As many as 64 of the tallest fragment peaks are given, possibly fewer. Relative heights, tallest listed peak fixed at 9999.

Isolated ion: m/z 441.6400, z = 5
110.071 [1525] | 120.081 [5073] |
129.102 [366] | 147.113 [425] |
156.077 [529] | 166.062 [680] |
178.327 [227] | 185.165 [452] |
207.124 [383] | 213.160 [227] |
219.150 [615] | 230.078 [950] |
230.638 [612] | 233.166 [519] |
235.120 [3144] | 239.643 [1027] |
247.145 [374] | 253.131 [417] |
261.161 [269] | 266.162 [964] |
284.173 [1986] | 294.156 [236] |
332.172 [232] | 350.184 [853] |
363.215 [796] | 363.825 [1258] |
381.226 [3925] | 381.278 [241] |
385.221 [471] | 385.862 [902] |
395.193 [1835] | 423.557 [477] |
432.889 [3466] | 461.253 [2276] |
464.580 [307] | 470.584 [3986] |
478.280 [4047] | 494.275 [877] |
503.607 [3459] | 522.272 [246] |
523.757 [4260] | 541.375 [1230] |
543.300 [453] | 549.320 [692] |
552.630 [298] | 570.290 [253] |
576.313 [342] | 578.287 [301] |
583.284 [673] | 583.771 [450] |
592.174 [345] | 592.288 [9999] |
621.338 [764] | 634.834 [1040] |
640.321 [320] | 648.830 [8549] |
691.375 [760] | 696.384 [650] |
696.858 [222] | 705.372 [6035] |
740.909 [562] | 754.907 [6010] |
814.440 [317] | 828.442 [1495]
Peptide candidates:
#1 LRDEGGRFDHLIVFAPPHK (prob. 0.99)
Calculated monoisotopic mass: 2203.1651 Da
Mass error: -0.7 ppm
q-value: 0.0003
Residues whose order the peaks leave open: L1-D3, E4-D9
Peak annotations:
110.071 [1525] <imm. H> | 120.081 [5073] <imm. F> |
129.102 [366] <y1-H2O> | 147.113 [425] <y1> |
156.077 [529] <unknown> | 166.062 [680] <unknown> |
178.327 [227] <unknown> | 185.165 [452] <internal-IV-CO> |
207.124 [383] <internal-PH-CO> | 213.160 [227] <internal-IV> |
219.150 [615] <internal-VF-CO> | 230.078 [950] <unknown> |
230.638 [612] <unknown> | 233.166 [519] <unknown> |
235.120 [3144] <internal-PH> | 239.643 [1027] <y4++> |
247.145 [374] <internal-VF> | 253.131 [417] <unknown> |
261.161 [269] <unknown> | 266.162 [964] <y2-H2O> |
284.173 [1986] <y2> | 294.156 [236] <unknown> |
332.172 [232] <internal-PPH> | 350.184 [853] <unknown> |
363.215 [796] <y3-H2O> | 363.825 [1258] <unknown> |
381.226 [3925] <y3> | 381.278 [241] <unknown> |
385.221 [471] <b3> | 385.862 [902] <unknown> |
395.193 [1835] <b10+++> | 423.557 [477] <unknown> |
432.889 [3466] <b11+++> | 461.253 [2276] <y4-NH3> |
464.580 [307] <unknown> | 470.584 [3986] <b12+++> |
478.280 [4047] <y4> | 494.275 [877] <unknown> |
503.607 [3459] <b13+++> | 522.272 [246] <unknown> |
523.757 [4260] <b9++> | 541.375 [1230] <unknown> |
543.300 [453] <unknown> | 549.320 [692] <y5> |
552.630 [298] <b14+++> | 570.290 [253] <unknown> |
576.313 [342] <b15+++> | 578.287 [301] <unknown> |
583.284 [673] <b10-H2O++> | 583.771 [450] <b10-NH3++> |
592.174 [345] <unknown> | 592.288 [9999] <b10++> |
621.338 [764] <unknown> | 634.834 [1040] <unknown> |
640.321 [320] <b11-NH3++> | 648.830 [8549] <b11++> |
691.375 [760] <unknown> | 696.384 [650] <y6> |
696.858 [222] <b12-NH3++> | 705.372 [6035] <b12++> |
740.909 [562] <unknown> | 754.907 [6010] <b13++> |
814.440 [317] <unknown> | 828.442 [1495] <b14++>

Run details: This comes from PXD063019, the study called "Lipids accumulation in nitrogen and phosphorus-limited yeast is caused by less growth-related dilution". The study covers Yarrowia lipolytica and Rhodotorula toruloides. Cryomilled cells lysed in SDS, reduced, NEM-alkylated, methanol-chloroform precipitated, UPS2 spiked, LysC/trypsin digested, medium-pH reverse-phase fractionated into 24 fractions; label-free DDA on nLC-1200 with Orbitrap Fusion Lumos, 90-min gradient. Conditions of this sample: strain: IFO0880; material: cells; method: label-free data-dependent acquisition, Orbitrap Fusion Lumos. The digest was prepared with trypsin. Method used for fragmentation: HCD.